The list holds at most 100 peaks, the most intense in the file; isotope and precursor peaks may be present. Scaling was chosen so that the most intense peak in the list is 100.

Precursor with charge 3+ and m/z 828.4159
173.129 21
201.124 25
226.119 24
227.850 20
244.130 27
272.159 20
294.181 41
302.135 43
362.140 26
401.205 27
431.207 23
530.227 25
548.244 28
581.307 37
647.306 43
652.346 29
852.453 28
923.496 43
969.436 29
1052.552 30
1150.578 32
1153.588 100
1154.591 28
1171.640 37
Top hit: SVDVM[Oxidation]VPTLGESVTEATVATWFK
Probability correct: 0.99
Formula: C111H175N25O37S; Bond coverage: 11 of 22; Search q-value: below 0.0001; Protein's organism: Paracoccus denitrificans; Precursor neutral mass: 2482.226 Da; Order taken from the database: S1-D3, P7-V13, T17-V18, T20-W21, F22-K23
Matched peaks:
173.129,internal VT-CO
201.124,internal VT
272.159,internal TLG
294.181,y2
302.135,b3
362.140,internal DVM[Oxidation]
401.205,b4
530.227,b5-H2O
548.244,b5
581.307,y4
647.306,b6
652.346,y5
852.453,y7
923.496,y8
1052.552,y9
1153.588,y10
1154.591,y10 iso1

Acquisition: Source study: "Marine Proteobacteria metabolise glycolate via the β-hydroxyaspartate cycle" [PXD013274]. The origin of the sample is Paracoccus denitrificans PD1222. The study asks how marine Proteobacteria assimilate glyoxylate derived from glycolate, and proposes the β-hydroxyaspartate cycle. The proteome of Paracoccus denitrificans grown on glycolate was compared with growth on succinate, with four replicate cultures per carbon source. The sample: strain: PD1222; material: cells; time: mid-exponential phase; extract: SDS lysate, tryptic peptides (SP3). The enzyme used for digestion was trypsin. Spectrometer: Q Exactive.